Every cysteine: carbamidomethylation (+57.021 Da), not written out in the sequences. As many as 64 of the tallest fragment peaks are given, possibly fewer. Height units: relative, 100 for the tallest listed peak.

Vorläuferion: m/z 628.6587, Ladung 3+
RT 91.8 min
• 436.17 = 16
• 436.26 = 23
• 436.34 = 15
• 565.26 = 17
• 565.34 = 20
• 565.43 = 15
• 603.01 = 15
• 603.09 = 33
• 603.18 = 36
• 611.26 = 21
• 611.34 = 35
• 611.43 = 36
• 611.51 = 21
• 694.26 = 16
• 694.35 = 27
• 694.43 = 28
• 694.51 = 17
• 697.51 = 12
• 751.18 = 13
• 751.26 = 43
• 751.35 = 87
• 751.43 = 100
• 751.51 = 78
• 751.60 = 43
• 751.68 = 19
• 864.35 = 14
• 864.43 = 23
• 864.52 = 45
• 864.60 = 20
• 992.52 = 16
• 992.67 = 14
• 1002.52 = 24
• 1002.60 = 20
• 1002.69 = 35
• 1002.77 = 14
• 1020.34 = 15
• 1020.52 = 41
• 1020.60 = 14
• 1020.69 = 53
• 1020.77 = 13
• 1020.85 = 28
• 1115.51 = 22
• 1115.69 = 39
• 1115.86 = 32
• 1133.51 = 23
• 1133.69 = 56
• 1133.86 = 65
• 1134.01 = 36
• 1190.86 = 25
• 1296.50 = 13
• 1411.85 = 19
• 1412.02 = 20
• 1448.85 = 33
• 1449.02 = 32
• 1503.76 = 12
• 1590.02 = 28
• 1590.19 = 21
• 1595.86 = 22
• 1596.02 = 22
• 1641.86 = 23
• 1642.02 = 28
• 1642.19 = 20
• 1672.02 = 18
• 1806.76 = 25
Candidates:
* EILNHTLAQIGEEFGGR: 99%
Modified residues: none; Molecular formula: C82H130N24O27; Mass error: +0.3 ppm; Bonds covered: 8 of 16; Residues the ladder does not order: E1-I2, L3-A8, G15-R17
Ion assignments:
• 436.17 = 16 <?>
• 436.26 = 23 <y4>
• 436.34 = 15 <?>
• 565.26 = 17 <?>
• 565.34 = 20 <y5>
• 565.43 = 15 <?>
• 603.01 = 15 <?>
• 603.09 = 33 <?>
• 603.18 = 36 <?>
• 611.26 = 21 <?>
• 611.34 = 35 <?>
• 611.43 = 36 <?>
• 611.51 = 21 <?>
• 694.26 = 16 <?>
• 694.35 = 27 <?>
• 694.43 = 28 <y6>
• 694.51 = 17 <?>
• 697.51 = 12 <?>
• 751.18 = 13 <?>
• 751.26 = 43 <?>
• 751.35 = 87 <?>
• 751.43 = 100 <y7>
• 751.51 = 78 <?>
• 751.60 = 43 <?>
• 751.68 = 19 <?>
• 864.35 = 14 <?>
• 864.43 = 23 <?>
• 864.52 = 45 <y8>
• 864.60 = 20 <?>
• 992.52 = 16 <y9>
• 992.67 = 14 <?>
• 1002.52 = 24 <?>
• 1002.60 = 20 <b9-H2O>
• 1002.69 = 35 <?>
• 1002.77 = 14 <?>
• 1020.34 = 15 <?>
• 1020.52 = 41 <?>
• 1020.60 = 14 <?>
• 1020.69 = 53 <b9>
• 1020.77 = 13 <?>
• 1020.85 = 28 <?>
• 1115.51 = 22 <?>
• 1115.69 = 39 <?>
• 1115.86 = 32 <?>
• 1133.51 = 23 <?>
• 1133.69 = 56 <?>
• 1133.86 = 65 <b10>
• 1134.01 = 36 <?>
• 1190.86 = 25 <b11>
• 1296.50 = 13 <?>
• 1411.85 = 19 <?>
• 1412.02 = 20 <?>
• 1448.85 = 33 <b13>
• 1449.02 = 32 <?>
• 1503.76 = 12 <?>
• 1590.02 = 28 <?>
• 1590.19 = 21 <?>
• 1595.86 = 22 <?>
• 1596.02 = 22 <b14>
• 1641.86 = 23 <?>
• 1642.02 = 28 <y15>
• 1642.19 = 20 <?>
• 1672.02 = 18 <?>
• 1806.76 = 25 <?>

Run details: The study's record names Mycoplasmoides genitalium G37 and Mycoplasma mycoides subsp. capri str. GM12. Recorded for this sample: strain: JCVI-Syn3A; material: membrane-enriched cell fraction; genotype: synthetic minimal genome; medium: SP4 medium with 3 mg/mL maltose; time: stationary phase; extract: trypsin/Lys-C digest, C18 cleanup. Proteins were proteolysed with trypsin. Source instrument: LTQ Orbitrap Velos Pro. Fragment m/z values are accurate only to about 0.5.